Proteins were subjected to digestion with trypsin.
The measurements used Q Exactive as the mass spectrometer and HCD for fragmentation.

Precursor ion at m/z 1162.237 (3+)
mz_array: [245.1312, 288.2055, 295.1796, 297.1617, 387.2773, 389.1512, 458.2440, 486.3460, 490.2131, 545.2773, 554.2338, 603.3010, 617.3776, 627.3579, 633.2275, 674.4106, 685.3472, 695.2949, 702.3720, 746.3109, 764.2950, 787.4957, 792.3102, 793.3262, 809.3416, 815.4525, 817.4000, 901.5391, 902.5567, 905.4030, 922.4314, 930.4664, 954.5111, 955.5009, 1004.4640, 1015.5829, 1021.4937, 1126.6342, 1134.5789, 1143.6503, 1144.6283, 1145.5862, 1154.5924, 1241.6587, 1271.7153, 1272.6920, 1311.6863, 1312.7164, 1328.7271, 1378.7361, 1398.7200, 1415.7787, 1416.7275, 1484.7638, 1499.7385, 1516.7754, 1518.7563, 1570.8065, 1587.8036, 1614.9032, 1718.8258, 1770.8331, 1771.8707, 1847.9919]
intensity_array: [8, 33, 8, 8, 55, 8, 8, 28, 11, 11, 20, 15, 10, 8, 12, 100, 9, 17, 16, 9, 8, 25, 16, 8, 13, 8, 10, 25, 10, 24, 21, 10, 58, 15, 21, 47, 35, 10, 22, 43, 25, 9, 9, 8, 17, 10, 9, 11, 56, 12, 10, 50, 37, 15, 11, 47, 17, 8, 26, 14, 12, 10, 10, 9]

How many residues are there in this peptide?
The peptide has 31 residues.

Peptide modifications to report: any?
Yes. Modification entry: carbamidomethylation on C13.

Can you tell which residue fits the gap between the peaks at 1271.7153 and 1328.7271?
The step is 57.0118; glycine (G) has residue mass 57.0215 and matches it.

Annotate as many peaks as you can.
y2 +IR = 288.2055, y3 +V = 387.2773, y4 +V = 486.3460, y6 +GM = 674.4106, y7 +I = 787.4957, y8 +N = 901.5391, y9 +N = 1015.5829, y10 +Q = 1143.6503, y11 +Q = 1271.7153, y12 +G = 1328.7271, b6 = 695.2949, b7 +N = 809.3416, b8 +L = 922.4314, b9 +V = 1021.4937, b10 +I = 1134.5789, y15-NH3 = 1570.8065, b7-NH3 = 792.3102, b8-NH3 = 905.4030, b9-NH3 = 1004.4640, internal-PF = 245.1312, internal-EC[+57.0215]V = 389.1512, internal-PFMNL = 603.3010, internal-PFMNLV = 702.3720

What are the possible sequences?
GFDPFMNLVIDEC[+57.0215]VEMATSGQQNNIGMVVIR
Confidence: very strong

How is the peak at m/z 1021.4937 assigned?
m/z 1021.4937 corresponds to b9, i.e. the first 9 residues (GFDPFMNLV), charge 1+.

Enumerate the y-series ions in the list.
y2, y3, y4, y6, y7, y8, y9, y10, y11 and y12.

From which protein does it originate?
Small nuclear ribonucleoprotein G (SNRPG, P62308), residues 33 to 63.

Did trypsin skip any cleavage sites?
None present.